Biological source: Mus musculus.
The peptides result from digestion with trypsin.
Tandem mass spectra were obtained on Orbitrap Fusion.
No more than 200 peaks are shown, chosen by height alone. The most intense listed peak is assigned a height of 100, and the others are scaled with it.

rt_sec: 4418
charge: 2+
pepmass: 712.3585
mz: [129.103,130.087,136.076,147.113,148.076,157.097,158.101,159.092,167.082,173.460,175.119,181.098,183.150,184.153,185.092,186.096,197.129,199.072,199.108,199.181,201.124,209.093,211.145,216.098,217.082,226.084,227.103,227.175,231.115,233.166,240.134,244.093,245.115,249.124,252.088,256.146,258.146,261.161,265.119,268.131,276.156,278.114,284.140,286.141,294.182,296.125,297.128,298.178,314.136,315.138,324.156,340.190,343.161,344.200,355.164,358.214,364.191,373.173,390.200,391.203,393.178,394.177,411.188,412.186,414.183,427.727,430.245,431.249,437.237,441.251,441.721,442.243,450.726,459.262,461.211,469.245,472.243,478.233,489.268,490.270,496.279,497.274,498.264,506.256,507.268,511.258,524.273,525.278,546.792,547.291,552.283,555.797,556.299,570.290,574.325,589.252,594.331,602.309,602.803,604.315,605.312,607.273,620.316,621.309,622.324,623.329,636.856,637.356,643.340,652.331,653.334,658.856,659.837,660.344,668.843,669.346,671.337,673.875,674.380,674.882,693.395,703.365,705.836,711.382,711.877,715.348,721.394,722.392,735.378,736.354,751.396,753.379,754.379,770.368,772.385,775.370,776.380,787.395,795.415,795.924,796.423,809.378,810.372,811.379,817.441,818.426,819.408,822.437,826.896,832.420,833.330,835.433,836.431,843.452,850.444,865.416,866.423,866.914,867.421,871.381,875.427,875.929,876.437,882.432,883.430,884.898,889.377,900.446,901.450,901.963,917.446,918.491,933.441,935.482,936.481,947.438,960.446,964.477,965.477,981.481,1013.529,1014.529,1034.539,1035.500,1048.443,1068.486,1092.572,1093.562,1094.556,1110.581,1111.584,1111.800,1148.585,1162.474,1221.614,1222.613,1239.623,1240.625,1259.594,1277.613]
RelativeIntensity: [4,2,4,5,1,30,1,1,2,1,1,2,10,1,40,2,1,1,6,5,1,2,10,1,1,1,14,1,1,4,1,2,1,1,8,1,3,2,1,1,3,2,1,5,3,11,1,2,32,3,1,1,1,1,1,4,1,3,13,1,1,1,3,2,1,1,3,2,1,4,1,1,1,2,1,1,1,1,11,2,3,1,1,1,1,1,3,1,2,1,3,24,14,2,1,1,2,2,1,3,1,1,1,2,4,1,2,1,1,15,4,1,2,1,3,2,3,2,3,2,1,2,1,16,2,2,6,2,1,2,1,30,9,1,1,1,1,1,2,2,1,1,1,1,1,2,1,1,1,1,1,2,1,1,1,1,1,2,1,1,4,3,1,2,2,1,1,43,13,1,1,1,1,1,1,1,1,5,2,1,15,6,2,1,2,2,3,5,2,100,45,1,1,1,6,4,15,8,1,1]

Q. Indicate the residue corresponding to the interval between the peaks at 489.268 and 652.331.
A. The residue matching the gap of 163.063 is tyrosine (Y), residue mass 163.063.

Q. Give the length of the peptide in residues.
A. Peptide length = 12 residues.

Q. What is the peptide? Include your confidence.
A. SPEPLFTYVNEK [confident, 99%]

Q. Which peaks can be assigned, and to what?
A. y(1) = 147.113 | y(2) = 276.156 | y(3) = 390.200 | y(4) = 489.268 | y(5) = 652.331 | y(6) = 753.379 | y(7) = 900.446 | y(7)^2 = 450.726 | y(8) = 1013.529 | y(8)^2 = 507.268 | y(9) = 1110.581 | y(9)^2 = 555.797 | y(10) = 1239.623 | y(10)^2 = 620.316 | y(11)^2 = 668.843 | b(2) = 185.092 | b(3) = 314.136 | b(4) = 411.188 | b(5) = 524.273 | b(6) = 671.337 | b(7) = 772.385 | b(11) = 1277.613 | y(1)-H2O = 129.103 | y(1)-NH3 = 130.087 | y(2)-H2O = 258.146 | y(3)-NH3 = 373.173 | y(4)-NH3 = 472.243 | y(6)-NH3 = 736.354 | y(7)-H2O = 882.432 | y(7)-NH3 = 883.430 | y(7)-H2O^2 = 441.721 | y(8)-H2O^2 = 498.264 | y(9)-H2O = 1092.572 | y(9)-NH3 = 1093.562 | y(9)-H2O^2 = 546.792 | y(10)-H2O = 1221.614 | y(11)-H2O^2 = 659.837 | b(2)-H2O = 167.082 | b(3)-H2O = 296.125 | b(4)-H2O = 393.178 | b(8)-H2O = 917.446 | b(11)-H2O = 1259.594 | a(2) = 157.097 | a(3) = 286.141 | a(5) = 496.279 | a(6) = 643.340 | int. PL-CO = 183.150 | int. PE-CO = 199.108 | int. PE-H2O = 209.093 | int. PL = 211.145 | int. NE-CO = 216.098 | int. NE-H2O = 226.084 | int. PE = 227.103 | int. FT-H2O = 231.115 | int. LF-CO = 233.166 | int. NE = 244.093 | int. FT = 249.124 | int. LF = 261.161 | int. TY = 265.119 | int. PEP = 324.156 | int. EPL = 340.190 | int. VNE = 343.161 | int. PLF = 358.214 | int. TYV = 364.191 | int. FTY-H2O = 394.177 | int. FTY = 412.186 | int. PEPL = 437.237 | int. PLFT = 459.262 | int. TYVN = 478.233 | int. FTYV = 511.258 | int. LFTY = 525.278 | int. PLFTY = 622.324 | int. PLFTYV = 721.394 | immonium Y = 136.076 | a(2)+i = 158.101 | int. PL-CO+i = 184.153 | b(2)+i = 186.096 | b(3)-H2O+i = 297.128 | b(3)+i = 315.138 | y(3)+i = 391.203 | y(4)+i = 490.270 | a(5)+i = 497.274 | y(9)-H2O^2+i = 547.291 | y(9)^2+i = 556.299 | int. PLFTY+i = 623.329 | y(5)+i = 653.334 | y(11)-H2O^2+i = 660.344 | y(11)^2+i = 669.346 | int. PLFTYV+i = 722.392 | y(6)+i = 754.379 | y(7)+i = 901.450 | y(8)+i = 1014.529 | y(9)-NH3+i = 1094.556 | y(9)+i = 1111.584 | y(10)-H2O+i = 1222.613 | y(10)+i = 1240.625

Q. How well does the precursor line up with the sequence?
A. We calculate m/z 712.3588, so the error is -0.5 ppm.

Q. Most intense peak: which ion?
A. m/z: 1110.581 | Ion: y(9) | Description: the last 9 residues (PLFTYVNEK), charge 1+

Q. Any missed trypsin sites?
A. It has none.